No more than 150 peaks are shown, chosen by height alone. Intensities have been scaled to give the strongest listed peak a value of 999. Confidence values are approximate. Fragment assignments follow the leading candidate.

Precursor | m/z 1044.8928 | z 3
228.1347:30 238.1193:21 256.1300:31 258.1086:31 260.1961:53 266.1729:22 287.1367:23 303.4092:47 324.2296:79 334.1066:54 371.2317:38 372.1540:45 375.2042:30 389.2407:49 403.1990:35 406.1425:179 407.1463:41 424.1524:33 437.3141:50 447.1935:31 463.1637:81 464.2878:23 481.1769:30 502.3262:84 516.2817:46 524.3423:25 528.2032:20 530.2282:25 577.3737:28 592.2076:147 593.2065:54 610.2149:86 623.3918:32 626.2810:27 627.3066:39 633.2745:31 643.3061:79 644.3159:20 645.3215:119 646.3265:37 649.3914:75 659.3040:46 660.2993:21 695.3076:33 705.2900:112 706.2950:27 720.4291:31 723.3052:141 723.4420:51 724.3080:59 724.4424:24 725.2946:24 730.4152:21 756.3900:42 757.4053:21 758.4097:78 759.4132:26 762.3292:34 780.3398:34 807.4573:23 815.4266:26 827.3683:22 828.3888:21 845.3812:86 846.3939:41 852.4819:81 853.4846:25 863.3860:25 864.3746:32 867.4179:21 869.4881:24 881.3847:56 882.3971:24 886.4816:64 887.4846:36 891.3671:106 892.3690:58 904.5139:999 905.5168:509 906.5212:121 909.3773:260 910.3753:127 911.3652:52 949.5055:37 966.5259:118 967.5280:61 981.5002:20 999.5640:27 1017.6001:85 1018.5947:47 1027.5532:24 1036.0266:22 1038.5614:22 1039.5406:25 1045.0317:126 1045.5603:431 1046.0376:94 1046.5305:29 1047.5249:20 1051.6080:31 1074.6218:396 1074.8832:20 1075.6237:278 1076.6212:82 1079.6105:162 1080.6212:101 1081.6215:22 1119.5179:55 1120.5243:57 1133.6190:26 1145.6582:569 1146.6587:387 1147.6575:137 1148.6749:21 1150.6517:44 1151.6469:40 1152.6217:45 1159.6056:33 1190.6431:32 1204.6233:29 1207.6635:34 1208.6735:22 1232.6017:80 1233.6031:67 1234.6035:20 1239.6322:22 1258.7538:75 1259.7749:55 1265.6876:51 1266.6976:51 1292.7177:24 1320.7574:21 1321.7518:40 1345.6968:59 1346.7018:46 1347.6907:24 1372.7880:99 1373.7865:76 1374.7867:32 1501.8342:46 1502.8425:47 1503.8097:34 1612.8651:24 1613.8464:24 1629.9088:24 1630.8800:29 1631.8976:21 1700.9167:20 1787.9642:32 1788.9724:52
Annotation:
  260.1961 y2 +LK
  389.2407 y3 +E
  502.3262 y4 +L
  649.3914 y5 +F
  720.4291 y6 +A
  807.4573 y7 +S
  904.5139 y8 +P
  1017.6001 y9 +I
  1074.6218 y10 +G
  1145.6582 y11 +A
  1258.7538 y12 +I
  1372.7880 y13 +N
  1501.8342 y14 +E
  1629.9088 y15 +Q
  1700.9167 y16 +A
  1787.9642 y17 +S
  424.1524 b3 +EFM(ox)
  481.1769 b4 +G
  610.2149 b5 +E
  723.3052 b6 +L
  909.3773 b7 +W
  1119.5179 b9 +PL
  1232.6017 b10 +L
  1345.6968 b11 +L
  371.2317 y3-H2O
  1612.8651 y15-NH3
  406.1425 b3-H2O
  463.1637 b4-H2O
  592.2076 b5-H2O
  659.3040 b6-CH4SO
  705.2900 b6-H2O
  845.3812 b7-CH4SO
  891.3671 b7-H2O
  695.3076 a6
  881.3847 a7
  228.1347 internal NI
  238.1193 internal PSA-H2O
  256.1300 internal PSA
  258.1086 internal QE
  287.1367 internal SAQ
  324.2296 internal PLL
  334.1066 internal M(ox)GE
  372.1540 internal QEN
  403.1990 internal PSAF
  437.3141 internal PLLL
  447.1935 internal M(ox)GEL
  516.2817 internal PSAFL
  524.3423 internal PLLLS
  645.3215 internal PSAFLE
  407.1463 b3-H2O 13C
  593.2065 b5-H2O 13C
  646.3265 internal PSAFLE 13C
  706.2950 b6-H2O 13C
  724.3080 b6 13C
  892.3690 b7-H2O 13C
  905.5168 y8 13C
  906.5212 y8 13C2
  910.3753 b7 13C
  1018.5947 y9 13C
  1075.6237 y10 13C
  1076.6212 y10 13C2
  1120.5243 b9 13C
  1146.6587 y11 13C
  1147.6575 y11 13C2
  1233.6031 b10 13C
  1234.6035 b10 13C2
  1346.7018 b11 13C
  1373.7865 y13 13C
  1374.7867 y13 13C2
  1502.8425 y14 13C
  1788.9724 y17 13C
Top candidate: EFM(ox)GELWPLLLSAQENIAGIPSAFLELK
Estimated confidence: 90%
Formula: C146H226N32O42S; Precursor error: +10.0 ppm; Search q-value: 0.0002; Protein: Serine/arginine repetitive matrix protein 1 (SRRM1, Q8IYB3); Taxon: Homo sapiens

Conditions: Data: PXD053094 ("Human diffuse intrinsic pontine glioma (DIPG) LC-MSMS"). Source species: Homo sapiens. The sample: material: anti-Flag immunoprecipitate from whole-cell lysate; extract: Flag affinity pull-down, SDS-PAGE gel bands. The proteins had been digested by trypsin. Recorded with HCD fragmentation (instrument: Q Exactive HF).